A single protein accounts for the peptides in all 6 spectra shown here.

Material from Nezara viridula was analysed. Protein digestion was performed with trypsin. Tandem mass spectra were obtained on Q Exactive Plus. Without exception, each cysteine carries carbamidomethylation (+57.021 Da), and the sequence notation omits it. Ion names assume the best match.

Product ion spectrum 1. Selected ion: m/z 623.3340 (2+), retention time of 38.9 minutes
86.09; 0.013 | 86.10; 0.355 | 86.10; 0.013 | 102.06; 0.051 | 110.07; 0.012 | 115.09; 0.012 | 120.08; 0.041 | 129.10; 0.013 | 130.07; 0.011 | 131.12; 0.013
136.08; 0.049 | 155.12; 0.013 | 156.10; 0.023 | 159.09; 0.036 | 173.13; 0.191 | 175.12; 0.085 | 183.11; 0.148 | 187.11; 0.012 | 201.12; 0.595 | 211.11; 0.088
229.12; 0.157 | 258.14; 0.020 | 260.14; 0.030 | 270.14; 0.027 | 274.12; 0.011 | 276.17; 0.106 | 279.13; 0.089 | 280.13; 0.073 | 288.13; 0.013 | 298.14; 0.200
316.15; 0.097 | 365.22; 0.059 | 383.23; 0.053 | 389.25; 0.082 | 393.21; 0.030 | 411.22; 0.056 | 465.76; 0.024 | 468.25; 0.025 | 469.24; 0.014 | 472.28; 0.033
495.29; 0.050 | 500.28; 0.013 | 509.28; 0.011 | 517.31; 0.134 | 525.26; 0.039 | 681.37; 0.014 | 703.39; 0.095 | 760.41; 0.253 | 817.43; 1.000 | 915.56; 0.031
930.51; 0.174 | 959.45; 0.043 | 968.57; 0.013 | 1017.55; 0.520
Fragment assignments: 175.12 y1 | 276.17 y2 | 389.25 y3 | 517.31 y4 | 703.39 y5 | 760.41 y6 | 817.43 y7 | 930.51 y8 | 465.76 y8^2 | 1017.55 y9 | 509.28 y9^2 | 229.12 b2 | 316.15 b3 | 500.28 y4-NH3 | 211.11 b2-H2O | 298.14 b3-H2O | 411.22 b4-H2O | 468.25 b5-H2O | 525.26 b6-H2O | 102.06 a1 | 201.12 a2 | 187.11 int(VS) | 258.14 int(SLG) | 86.10 L/I immonium | 159.09 W immonium
Leading candidate: EVSLGGWQLTR
Confidence in the match: high, 99%

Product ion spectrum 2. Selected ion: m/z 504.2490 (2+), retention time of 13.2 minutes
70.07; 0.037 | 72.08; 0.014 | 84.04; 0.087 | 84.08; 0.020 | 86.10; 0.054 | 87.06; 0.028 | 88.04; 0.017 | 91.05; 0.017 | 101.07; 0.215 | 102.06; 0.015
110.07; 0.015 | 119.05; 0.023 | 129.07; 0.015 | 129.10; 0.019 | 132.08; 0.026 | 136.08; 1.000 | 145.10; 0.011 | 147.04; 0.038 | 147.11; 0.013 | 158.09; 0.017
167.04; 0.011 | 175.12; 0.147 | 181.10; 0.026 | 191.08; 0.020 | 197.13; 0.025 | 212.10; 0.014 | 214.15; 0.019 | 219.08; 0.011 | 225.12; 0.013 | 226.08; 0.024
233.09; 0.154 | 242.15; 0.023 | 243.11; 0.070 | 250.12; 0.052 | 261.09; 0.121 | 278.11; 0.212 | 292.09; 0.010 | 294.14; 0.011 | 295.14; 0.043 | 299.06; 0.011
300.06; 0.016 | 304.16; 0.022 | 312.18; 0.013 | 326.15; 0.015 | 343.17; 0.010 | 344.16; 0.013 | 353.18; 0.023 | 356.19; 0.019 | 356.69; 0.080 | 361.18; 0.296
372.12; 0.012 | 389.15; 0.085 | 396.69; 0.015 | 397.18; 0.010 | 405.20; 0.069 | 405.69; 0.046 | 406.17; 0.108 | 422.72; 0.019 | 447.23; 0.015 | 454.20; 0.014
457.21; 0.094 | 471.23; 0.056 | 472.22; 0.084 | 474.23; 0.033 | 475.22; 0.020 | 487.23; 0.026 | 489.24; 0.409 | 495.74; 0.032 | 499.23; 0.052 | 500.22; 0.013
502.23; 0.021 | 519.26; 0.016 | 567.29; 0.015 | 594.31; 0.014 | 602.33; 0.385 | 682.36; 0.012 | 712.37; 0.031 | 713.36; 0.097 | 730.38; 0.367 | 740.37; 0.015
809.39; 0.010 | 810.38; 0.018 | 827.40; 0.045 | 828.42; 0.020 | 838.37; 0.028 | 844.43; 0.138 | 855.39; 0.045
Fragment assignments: 175.12 y1 | 304.16 y2 | 361.18 y3 | 489.24 y4 | 602.33 y5 | 730.38 y6 | 844.43 y7 | 422.72 y7^2 | 278.11 b2 | 406.17 b3 | 519.26 b4 | 158.09 y1-NH3 | 343.17 y3-H2O | 344.16 y3-NH3 | 471.23 y4-H2O | 472.22 y4-NH3 | 712.37 y6-H2O | 713.36 y6-NH3 | 356.69 y6-H2O^2 | 827.40 y7-NH3 | 261.09 b2-NH3 | 389.15 b3-NH3 | 502.23 b4-NH3 | 250.12 a2 | 495.74 precursor-NH3^2 | 214.15 int(QL-CO) | 242.15 int(QL) | 243.11 int(NQ) | 356.19 int(NQL) | 84.04 E-H2O immonium | 86.10 L/I immonium | 87.06 N immonium | 101.07 Q immonium | 102.06 E immonium | 136.08 Y immonium
Leading candidate: YNQLQGER
Confidence in the match: high, 99%

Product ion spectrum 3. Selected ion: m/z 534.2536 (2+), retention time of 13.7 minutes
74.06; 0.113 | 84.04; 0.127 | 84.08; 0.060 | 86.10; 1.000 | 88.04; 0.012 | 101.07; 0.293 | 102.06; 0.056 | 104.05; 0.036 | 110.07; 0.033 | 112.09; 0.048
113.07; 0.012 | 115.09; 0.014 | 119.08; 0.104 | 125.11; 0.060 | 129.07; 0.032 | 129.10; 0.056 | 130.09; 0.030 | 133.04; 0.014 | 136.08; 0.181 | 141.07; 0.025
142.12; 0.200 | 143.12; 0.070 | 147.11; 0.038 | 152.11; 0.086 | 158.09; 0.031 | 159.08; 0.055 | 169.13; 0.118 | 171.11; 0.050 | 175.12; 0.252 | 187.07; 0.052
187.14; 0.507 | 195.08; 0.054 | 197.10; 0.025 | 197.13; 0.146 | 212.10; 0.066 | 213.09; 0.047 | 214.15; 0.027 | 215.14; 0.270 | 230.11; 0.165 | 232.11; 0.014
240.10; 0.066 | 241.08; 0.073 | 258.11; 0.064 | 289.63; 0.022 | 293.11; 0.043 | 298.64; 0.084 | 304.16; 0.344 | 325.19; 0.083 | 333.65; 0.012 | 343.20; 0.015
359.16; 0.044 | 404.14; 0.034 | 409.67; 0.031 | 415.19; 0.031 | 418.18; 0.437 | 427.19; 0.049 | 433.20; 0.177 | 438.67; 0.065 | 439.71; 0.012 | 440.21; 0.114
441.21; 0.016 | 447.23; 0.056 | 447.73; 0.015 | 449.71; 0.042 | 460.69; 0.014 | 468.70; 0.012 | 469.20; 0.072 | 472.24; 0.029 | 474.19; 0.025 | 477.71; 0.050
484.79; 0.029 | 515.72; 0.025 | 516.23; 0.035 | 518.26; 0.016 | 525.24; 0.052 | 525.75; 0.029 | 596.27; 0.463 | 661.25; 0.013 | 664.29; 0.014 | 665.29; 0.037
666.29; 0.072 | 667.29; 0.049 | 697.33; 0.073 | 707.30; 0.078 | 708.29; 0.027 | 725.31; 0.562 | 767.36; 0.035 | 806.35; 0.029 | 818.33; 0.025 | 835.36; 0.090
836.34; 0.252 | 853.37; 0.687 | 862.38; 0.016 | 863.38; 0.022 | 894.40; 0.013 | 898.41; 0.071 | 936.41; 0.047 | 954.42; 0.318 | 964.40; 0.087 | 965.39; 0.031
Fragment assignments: 175.12 y1 | 304.16 y2 | 433.20 y3 | 596.27 y4 | 298.64 y4^2 | 725.31 y5 | 853.37 y6 | 427.19 y6^2 | 954.42 y7 | 477.71 y7^2 | 215.14 b2 | 343.20 b3 | 472.24 b4 | 158.09 y1-NH3 | 415.19 y3-H2O | 289.63 y4-H2O^2 | 707.30 y5-H2O | 835.36 y6-H2O | 836.34 y6-NH3 | 418.18 y6-H2O^2 | 936.41 y7-H2O | 469.20 y7-NH3^2 | 197.13 b2-H2O | 325.19 b3-H2O | 187.14 a2 | 212.10 int(TQ-H2O) | 230.11 int(TQ) | 240.10 int(QE-H2O) | 258.11 int(QE) | 293.11 int(EY) | 359.16 int(TQE) | 74.06 T immonium | 84.04 E-H2O immonium | 86.10 L/I immonium | 101.07 Q immonium | 102.06 E immonium | 112.09 R-NH3 immonium | 136.08 Y immonium
Leading candidate: LTQEYEER
Confidence in the match: high, 99%

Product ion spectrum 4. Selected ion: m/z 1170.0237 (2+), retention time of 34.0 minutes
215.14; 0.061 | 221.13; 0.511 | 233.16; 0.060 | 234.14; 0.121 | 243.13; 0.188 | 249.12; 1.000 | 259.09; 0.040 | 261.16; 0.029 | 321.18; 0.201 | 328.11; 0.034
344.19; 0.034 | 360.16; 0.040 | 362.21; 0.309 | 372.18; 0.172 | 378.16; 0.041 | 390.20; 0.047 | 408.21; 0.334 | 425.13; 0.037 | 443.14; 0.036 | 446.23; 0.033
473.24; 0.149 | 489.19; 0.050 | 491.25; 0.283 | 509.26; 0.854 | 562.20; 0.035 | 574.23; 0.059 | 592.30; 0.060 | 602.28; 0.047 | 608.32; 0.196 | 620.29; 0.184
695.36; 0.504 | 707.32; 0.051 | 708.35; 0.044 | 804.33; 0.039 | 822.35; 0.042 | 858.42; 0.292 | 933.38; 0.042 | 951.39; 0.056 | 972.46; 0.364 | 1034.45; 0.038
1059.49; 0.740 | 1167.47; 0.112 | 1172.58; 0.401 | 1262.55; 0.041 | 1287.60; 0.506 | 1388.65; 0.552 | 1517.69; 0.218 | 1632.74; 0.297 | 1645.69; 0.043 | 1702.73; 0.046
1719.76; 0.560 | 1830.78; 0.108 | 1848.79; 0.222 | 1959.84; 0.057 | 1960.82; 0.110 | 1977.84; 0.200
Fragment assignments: 234.14 y2 | 321.18 y3 | 408.21 y4 | 509.26 y5 | 608.32 y6 | 695.36 y7 | 858.42 y8 | 972.46 y9 | 1059.49 y10 | 1172.58 y11 | 1287.60 y12 | 1388.65 y13 | 1517.69 y14 | 1719.76 y16 | 1848.79 y17 | 1977.84 y18 | 249.12 b2 | 362.21 b3 | 491.25 b4 | 620.29 b5 | 707.32 b6 | 822.35 b7 | 951.39 b8 | 1167.47 b10 | 1830.78 b16 | 390.20 y4-H2O | 1702.73 y16-NH3 | 1959.84 y18-H2O | 1960.82 y18-NH3 | 344.19 b3-H2O | 473.24 b4-H2O | 602.28 b5-H2O | 804.33 b7-H2O | 933.38 b8-H2O | 1262.55 b11-H2O | 221.13 a2 | 592.30 a5 | 215.14 int(IE-CO) | 233.16 int(FI-CO) | 243.13 int(IE) | 259.09 int(EE) | 261.16 int(FI) | 372.18 int(IEE)
Leading candidate: TFIEESDETDLSNYSVTSSSK
Confidence in the match: high, 99%

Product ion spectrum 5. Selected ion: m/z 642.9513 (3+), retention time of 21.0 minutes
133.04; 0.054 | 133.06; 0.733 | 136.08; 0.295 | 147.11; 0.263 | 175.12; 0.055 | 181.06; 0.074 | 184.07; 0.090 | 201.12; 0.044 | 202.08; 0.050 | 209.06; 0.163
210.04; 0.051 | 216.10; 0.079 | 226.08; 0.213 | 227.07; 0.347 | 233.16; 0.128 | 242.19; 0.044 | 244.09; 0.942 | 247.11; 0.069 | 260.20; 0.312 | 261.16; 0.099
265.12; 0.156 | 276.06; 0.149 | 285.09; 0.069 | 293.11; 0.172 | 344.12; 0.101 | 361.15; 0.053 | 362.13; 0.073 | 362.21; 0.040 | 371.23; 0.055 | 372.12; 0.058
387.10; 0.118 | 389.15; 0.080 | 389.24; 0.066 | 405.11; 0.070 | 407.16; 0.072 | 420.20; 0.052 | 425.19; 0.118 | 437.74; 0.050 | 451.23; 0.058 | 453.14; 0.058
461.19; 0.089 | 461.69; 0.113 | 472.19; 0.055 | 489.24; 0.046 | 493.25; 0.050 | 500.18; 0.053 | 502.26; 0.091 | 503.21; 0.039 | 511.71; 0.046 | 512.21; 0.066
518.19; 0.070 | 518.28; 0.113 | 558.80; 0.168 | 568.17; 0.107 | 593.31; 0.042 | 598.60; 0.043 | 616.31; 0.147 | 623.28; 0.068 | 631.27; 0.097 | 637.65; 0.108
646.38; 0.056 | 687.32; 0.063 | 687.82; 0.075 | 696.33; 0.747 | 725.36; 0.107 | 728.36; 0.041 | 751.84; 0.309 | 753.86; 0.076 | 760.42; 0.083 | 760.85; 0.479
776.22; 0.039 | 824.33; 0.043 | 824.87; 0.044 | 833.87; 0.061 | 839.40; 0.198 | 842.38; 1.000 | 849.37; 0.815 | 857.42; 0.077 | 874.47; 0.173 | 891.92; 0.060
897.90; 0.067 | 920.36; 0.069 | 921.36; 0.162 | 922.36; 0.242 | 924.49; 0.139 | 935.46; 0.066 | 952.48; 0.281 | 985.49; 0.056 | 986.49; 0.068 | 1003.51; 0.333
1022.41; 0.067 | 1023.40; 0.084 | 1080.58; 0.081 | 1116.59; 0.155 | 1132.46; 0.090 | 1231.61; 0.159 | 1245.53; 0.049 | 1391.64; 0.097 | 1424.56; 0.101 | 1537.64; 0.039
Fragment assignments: 147.11 y1 | 260.20 y2 | 389.24 y3 | 518.28 y4 | 646.38 y5 | 760.42 y6 | 874.47 y7 | 437.74 y7^2 | 1003.51 y8 | 502.26 y8^2 | 1116.59 y9 | 558.80 y9^2 | 1231.61 y10 | 616.31 y10^2 | 1391.64 y11 | 696.33 y11^2 | 760.85 y12^2 | 842.38 y13^2 | 244.09 b2 | 407.16 b3 | 242.19 y2-H2O | 371.23 y3-H2O | 985.49 y8-H2O | 493.25 y8-H2O^2 | 687.32 y11-H2O^2 | 687.82 y11-NH3^2 | 751.84 y12-H2O^2 | 833.87 y13-NH3^2 | 897.90 y14-NH3^2 | 226.08 b2-H2O | 227.07 b2-NH3 | 389.15 b3-H2O | 518.19 b4-H2O | 216.10 a2 | 265.12 int(YE-CO) | 276.06 int(CD) | 293.11 int(YE) | 387.10 int(ECD-H2O) | 405.11 int(ECD) | 453.14 int(YEC) | 568.17 int(YECD) | 133.04 C(cam) immonium | 136.08 Y immonium | 986.49 y8-H2O+i
Leading candidate: DQYECDIENNKEEIK
Confidence in the match: high, 99%
Looks chimeric with: QVRPEDNLKPEGDFER, 3+, precursor 643.65. Ions: 175.12 y1 | 451.23 y3 | 623.28 y5 | 725.36 b6 | 839.40 b7 | 849.37 y7 | 952.48 b8 | 1080.58 b9

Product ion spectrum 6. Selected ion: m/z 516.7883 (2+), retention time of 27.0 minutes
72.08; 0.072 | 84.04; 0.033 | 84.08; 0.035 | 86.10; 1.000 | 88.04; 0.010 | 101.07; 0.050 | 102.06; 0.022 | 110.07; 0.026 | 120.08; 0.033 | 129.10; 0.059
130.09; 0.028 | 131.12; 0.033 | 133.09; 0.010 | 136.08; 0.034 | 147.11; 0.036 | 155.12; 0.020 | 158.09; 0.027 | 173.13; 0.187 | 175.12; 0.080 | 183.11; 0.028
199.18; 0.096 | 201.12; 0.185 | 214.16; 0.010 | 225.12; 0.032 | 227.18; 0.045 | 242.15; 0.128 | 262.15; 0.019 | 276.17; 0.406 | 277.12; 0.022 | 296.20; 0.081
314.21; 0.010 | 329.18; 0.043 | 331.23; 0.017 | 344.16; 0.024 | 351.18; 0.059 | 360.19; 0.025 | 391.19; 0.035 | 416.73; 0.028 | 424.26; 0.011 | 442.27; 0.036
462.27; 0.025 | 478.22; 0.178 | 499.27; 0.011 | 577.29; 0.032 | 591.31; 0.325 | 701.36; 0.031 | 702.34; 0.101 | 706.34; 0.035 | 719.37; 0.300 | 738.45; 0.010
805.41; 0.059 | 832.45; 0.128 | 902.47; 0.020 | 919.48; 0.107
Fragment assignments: 175.12 y1 | 276.17 y2 | 391.19 y3 | 478.22 y4 | 591.31 y5 | 719.37 y6 | 360.19 y6^2 | 832.45 y7 | 416.73 y7^2 | 919.48 y8 | 201.12 b2 | 314.21 b3 | 442.27 b4 | 158.09 y1-NH3 | 701.36 y6-H2O | 702.34 y6-NH3 | 351.18 y6-H2O^2 | 183.11 b2-H2O | 296.20 b3-H2O | 424.26 b4-H2O | 173.13 a2 | 214.16 int(IQ-CO) | 242.15 int(IQ) | 329.18 int(SIQ) | 84.04 Q-NH3 immonium | 86.10 L/I immonium | 88.04 D immonium | 101.07 Q immonium
Leading candidate: LSIQLSDTR
Confidence in the match: high, 99%

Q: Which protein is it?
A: Lamin Dm0 (NEZAVI_LOCUS4859, A0A9P0ECP2).

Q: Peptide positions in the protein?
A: YNQLQGER (167-174), LSIQLSDTR (191-199), LTQEYEER (252-259), DQYECDIENNKEEIK (269-283), TFIEESDETDLSNYSVTSSSK (430-450), EVSLGGWQLTR (474-484).

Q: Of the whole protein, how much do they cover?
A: 72 of its 599 residues (12%).